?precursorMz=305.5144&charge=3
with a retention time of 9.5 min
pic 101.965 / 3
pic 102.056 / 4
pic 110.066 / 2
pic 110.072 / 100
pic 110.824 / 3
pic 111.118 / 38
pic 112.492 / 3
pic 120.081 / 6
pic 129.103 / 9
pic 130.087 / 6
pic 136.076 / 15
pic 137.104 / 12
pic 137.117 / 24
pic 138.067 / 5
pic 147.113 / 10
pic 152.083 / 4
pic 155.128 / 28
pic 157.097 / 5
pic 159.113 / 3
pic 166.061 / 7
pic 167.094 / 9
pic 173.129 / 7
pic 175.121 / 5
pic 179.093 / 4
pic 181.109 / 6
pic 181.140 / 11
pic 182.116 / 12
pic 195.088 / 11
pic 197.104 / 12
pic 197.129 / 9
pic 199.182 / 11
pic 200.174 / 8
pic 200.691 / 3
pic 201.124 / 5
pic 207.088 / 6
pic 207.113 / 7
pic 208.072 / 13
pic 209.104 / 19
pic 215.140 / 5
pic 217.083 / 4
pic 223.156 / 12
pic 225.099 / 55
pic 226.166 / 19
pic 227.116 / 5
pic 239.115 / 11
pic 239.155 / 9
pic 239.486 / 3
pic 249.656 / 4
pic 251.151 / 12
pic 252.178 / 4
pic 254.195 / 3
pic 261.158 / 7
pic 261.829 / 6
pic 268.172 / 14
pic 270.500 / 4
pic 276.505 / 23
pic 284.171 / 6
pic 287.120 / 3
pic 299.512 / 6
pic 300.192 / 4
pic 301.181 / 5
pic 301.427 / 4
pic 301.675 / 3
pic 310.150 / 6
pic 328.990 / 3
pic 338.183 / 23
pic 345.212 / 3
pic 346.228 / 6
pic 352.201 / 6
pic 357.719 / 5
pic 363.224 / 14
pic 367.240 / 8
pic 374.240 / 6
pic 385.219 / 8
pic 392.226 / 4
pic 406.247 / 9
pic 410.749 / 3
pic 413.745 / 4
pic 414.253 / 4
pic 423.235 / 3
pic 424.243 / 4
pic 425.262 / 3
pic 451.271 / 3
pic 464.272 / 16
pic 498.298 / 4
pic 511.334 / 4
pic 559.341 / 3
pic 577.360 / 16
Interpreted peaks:
155.128,y1+ +K(+8.01)
226.166,y2+ +A
363.224,y3+ +H
182.116,y3++
464.272,y4+ +T
577.360,y5+ +L
414.253,y7++ +HI
276.505,y7+++
225.099,b2+ +SH
338.183,b3+ +I
451.271,b4+ +L
137.117,y1-H2O+
345.212,y3-H2O+
559.341,y5-H2O+
207.088,b2-H2O+
197.104,a2+
299.512,precursor-H2O+++
310.150,internal THA
352.201,internal LTH
423.235,internal LTHA
110.072,Imm-H
Likeliest peptide: SHILTHAK(+8.01)
Est. probability: 99%
Calculated mass: 913.5225 Da; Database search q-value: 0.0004; Protein: Transcriptional repressor protein YY1 (YY1, P25490); Precursor neutral mass: 913.521 Da

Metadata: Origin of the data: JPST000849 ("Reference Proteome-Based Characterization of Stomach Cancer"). Origin (species): Homo sapiens. Sample conditions: strain: SNU-16; material: cells; health: stomach cancer; fraction: fraction 6. The protease here was trypsin. Spectra from Q Exactive, fragmentation method HCD.